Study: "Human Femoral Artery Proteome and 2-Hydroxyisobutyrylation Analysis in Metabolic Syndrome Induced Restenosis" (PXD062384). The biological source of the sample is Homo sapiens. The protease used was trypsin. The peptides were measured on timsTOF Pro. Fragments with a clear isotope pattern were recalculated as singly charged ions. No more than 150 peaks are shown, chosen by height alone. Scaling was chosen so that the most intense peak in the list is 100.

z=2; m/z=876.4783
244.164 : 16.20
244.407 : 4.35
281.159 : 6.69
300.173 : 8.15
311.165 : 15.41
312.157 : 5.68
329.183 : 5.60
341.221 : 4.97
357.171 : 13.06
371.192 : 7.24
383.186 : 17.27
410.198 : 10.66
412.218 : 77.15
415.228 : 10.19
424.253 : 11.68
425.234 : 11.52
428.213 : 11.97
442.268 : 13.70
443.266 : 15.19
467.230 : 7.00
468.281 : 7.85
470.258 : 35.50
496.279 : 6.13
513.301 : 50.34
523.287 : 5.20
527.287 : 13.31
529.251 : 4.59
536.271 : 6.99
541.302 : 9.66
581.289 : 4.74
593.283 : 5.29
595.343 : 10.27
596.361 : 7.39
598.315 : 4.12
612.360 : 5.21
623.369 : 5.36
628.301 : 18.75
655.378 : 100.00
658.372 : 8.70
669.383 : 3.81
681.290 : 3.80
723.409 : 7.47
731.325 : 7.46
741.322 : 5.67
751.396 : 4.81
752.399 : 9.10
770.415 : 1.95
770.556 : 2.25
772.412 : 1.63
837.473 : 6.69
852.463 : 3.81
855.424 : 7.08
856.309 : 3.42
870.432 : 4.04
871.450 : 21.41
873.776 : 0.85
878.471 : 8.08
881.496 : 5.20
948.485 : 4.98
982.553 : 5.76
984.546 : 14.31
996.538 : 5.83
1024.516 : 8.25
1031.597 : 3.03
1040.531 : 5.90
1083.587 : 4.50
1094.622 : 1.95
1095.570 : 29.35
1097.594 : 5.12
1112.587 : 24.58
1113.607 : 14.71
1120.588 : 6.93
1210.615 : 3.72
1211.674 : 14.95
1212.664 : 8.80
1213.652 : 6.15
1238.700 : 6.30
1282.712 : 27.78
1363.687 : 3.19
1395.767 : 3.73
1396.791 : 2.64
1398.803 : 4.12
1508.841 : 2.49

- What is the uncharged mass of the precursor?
  Neutral mass: 1750.942 Da; formula: (m/z − 1.00728) × 2.

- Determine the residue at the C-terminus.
  Lysine [K].

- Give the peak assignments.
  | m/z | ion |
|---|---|
| 244.164 | y2 |
| 655.378 | y6 |
| 770.415 | y7 |
| 871.450 | y8 |
| 984.546 | y9 |
| 1112.587 | y10 |
| 1211.674 | y11 |
| 1282.712 | y12 |
| 1395.767 | y13 |
| 1508.841 | y14 |
| 357.171 | b4 |
| 470.258 | b5 |
| 541.302 | b6 |
| 881.496 | b9 |
| 982.553 | b10 |
| 1097.594 | b11 |
| 752.399 | y7-H2O |
| 1095.570 | y10-NH3 |
| 523.287 | b6-H2O |
| 751.396 | b8-NH3 |
| 1363.687 | b14-NH3 |
| 329.183 | a4 |
| 442.268 | a5 |
| 513.301 | a6 |
| 412.218 | PEGK internal |

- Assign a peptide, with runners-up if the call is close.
  GEGLLAVQITDPEGKPK
Confidence: confident